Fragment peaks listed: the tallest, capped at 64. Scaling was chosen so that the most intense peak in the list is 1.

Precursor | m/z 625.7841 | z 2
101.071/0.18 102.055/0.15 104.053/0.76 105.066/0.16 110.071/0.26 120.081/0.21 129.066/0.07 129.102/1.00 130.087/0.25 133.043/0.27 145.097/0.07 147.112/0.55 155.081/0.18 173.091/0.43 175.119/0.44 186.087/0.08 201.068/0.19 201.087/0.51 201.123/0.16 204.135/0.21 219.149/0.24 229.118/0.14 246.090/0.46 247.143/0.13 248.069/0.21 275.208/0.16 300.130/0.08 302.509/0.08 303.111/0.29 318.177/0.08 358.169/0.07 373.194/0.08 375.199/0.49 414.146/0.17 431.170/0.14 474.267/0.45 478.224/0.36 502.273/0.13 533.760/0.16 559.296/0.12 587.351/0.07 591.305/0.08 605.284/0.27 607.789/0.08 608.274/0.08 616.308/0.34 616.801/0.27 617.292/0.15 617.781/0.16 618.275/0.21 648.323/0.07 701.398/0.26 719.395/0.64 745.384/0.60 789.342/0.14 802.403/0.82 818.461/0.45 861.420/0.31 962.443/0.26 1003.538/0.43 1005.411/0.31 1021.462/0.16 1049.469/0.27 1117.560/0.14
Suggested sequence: AGTC[Carbamidomethyl]C[Carbamidomethyl]NIVGNGK [very strong, 99%]
Mods: carbamidomethylation on C4 and carbamidomethylation on C5
Measured neutral mass: 1249.554 Da
Fragment assignments: 129.102: y1-H2O | 147.112: y1 | 375.199: y4 | 474.267: y5 | 861.420: y8 | 133.043: imm. C(cam) | 701.398: y7 | 130.087: y1-NH3 | 204.135: y2 | 101.071: a2 | 1021.462: y9 | 318.177: y3 | 587.351: y6 | 358.169: y4-NH3 | 129.066: b2

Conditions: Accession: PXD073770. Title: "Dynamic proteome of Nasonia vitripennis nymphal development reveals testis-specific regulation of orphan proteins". Sample source (organism): Nasonia vitripennis. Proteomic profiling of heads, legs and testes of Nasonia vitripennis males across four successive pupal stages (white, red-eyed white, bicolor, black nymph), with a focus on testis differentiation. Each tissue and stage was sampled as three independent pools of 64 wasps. Protease used: trypsin. Instrument for these spectra: Q Exactive HF.